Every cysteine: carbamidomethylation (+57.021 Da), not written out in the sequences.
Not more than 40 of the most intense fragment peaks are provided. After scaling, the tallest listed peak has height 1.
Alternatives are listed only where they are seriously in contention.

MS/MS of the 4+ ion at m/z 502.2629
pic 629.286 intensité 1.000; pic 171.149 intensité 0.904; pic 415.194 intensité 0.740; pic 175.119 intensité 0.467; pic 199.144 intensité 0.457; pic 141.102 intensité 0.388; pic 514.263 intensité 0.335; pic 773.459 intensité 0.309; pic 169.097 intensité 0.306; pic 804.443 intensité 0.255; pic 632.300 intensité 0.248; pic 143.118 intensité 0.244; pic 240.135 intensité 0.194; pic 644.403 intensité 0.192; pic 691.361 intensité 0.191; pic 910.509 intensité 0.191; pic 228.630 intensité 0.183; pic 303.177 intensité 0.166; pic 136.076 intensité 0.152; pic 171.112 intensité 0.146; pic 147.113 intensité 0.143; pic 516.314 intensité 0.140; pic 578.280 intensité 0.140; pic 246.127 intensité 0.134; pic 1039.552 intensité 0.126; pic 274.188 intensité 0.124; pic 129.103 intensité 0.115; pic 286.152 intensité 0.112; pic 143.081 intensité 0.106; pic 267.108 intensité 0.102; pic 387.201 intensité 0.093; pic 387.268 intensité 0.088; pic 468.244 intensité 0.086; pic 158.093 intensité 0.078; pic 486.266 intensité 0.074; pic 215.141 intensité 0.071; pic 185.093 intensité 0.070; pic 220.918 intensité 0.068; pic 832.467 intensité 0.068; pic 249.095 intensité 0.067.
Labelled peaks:
y1 +R: 175.119
y3 +VL: 387.268
y4 +E: 516.314
y5 +K: 644.403
y6 +E: 773.459
y7 +H: 910.509
y8 +E: 1039.552
b2 +RE: 286.152
b3 +E: 415.194
b4 +V: 514.263
b5 +D: 629.286
y1-NH3: 158.093
a3: 387.201
a4: 486.266
internal PA-CO: 141.102
internal AA: 143.081
internal AV-CO: 143.118
internal PA: 169.097
internal AV: 171.112
internal PAA: 240.135
internal EH-H2O: 249.095
internal EH: 267.108
internal PAAVE: 468.244
Rank 1: REEVDPAAVEHEKEVLR 0.99
PTMs: none
Chemical formula: C85H140N26O30
Calculated mass: 2005.0229 Da
Bonds covered: 11 of 16
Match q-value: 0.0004
Observed mass: 2005.022 Da
Stretches of unproven order: R1-E2, P6-V9, V15-L16

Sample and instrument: The protease here was trypsin. MS instrument: Q Exactive HF | fragmentation: HCD.